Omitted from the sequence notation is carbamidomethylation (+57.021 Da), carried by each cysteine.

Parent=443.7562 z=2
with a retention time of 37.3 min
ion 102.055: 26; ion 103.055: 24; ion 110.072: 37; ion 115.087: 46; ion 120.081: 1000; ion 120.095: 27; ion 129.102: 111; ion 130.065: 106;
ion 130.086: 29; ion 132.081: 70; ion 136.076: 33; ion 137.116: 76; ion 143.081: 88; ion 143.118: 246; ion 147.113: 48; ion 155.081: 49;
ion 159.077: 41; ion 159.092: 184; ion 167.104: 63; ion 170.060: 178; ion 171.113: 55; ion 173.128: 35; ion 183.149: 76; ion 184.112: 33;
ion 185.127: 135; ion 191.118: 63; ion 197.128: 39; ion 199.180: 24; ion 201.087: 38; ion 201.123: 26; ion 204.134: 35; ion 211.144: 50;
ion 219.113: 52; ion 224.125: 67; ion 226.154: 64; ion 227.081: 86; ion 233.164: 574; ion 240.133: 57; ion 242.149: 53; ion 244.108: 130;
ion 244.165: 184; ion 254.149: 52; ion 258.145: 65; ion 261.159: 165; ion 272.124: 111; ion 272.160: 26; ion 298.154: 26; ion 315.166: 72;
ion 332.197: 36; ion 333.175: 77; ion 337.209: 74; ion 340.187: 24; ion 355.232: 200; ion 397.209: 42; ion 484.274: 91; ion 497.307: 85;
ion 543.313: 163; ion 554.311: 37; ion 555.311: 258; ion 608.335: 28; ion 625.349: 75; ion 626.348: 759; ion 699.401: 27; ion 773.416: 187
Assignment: LFAAELGR[Label:13C(6)15N(4)] (99%)
Modifications: a heavy SILAC label on R8; Molecular formula: C34[13C]6H65N7[15N]4O11; Precursor mass error: +3.5 ppm; Matched intensity: 60%; Cleavages seen: 7 of 7; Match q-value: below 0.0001; From protein: Menin (MEN1, O00255); Position in protein: 22-29; Species: Homo sapiens
Interpreted peaks: [(120.081, "imm. F"), (626.348, "y6"), (233.164, "a2"), (555.311, "y5"), (143.118, "LG-28 internal"), (355.232, "y3"), (773.416, "y7"), (261.159, "b2"), (185.127, "y1"), (272.124, "AAE internal"), (484.274, "y4"), (143.081, "AA internal"), (191.118, "FA-28 internal"), (171.113, "LG internal"), (242.149, "y2"), (219.113, "FA internal"), (115.087, "AA-28 internal"), (201.087, "AE internal"), (332.197, "b3"), (608.335, "y6-18"), (102.055, "imm. E")]

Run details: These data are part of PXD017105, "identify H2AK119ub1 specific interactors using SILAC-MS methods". The sample originates from Homo sapiens. The sample: strain: HEK293T; material: nuclear extract pull-down; extract: mononucleosome pull-down, in-gel digest; bait: H2AK119ub1 mononucleosome and unmodified H2A mononucleosome mixed. Digested with trypsin. The instrument in this experiment was Q Exactive; ions were fragmented by HCD.